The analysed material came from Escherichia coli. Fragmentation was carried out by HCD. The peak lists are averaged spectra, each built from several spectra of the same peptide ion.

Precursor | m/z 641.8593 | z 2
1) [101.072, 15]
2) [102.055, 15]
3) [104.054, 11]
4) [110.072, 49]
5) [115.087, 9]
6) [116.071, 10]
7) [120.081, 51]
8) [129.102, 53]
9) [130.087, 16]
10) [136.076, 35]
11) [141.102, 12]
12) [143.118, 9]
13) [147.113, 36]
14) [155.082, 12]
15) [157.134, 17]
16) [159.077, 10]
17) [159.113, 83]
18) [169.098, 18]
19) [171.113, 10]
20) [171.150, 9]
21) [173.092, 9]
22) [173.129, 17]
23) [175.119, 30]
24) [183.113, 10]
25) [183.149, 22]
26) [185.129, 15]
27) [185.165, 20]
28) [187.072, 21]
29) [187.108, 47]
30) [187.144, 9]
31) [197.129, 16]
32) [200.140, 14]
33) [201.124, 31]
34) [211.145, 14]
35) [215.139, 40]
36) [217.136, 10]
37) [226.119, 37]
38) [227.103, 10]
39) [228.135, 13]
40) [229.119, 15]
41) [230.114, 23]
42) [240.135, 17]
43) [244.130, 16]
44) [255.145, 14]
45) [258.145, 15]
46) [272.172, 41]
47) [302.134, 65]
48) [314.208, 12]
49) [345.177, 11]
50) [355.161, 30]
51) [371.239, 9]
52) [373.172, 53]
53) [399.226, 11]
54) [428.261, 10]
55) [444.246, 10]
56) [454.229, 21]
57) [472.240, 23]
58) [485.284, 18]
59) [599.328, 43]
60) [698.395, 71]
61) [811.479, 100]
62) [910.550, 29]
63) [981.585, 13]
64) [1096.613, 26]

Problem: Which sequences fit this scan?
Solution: SVDAVIVNGGVPR
Match confidence: 99%

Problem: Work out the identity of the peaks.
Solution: AV-CO internal (143.12), DA-CO internal (159.08), a2 (159.11), b2-H2O (169.10), AV internal (171.11), y1 (175.12), DA internal (187.07), b2 (187.11), VP internal (197.13), y2-NH3 (255.15), y2 (272.17), b3 (302.13), a4 (345.18), b4-H2O (355.16), y3 (371.24), b4 (373.17), DAVI internal (399.23), y4 (428.26), a5 (444.25), b5-H2O (454.23), b5 (472.24), y5 (485.28), y6 (599.33), y7 (698.40), y8 (811.48), y9 (910.55), y10 (981.59), y11 (1096.61)

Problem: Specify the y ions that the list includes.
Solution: y1, y2, y3, y4, y5, y6, y7, y8, y9, y10 and y11.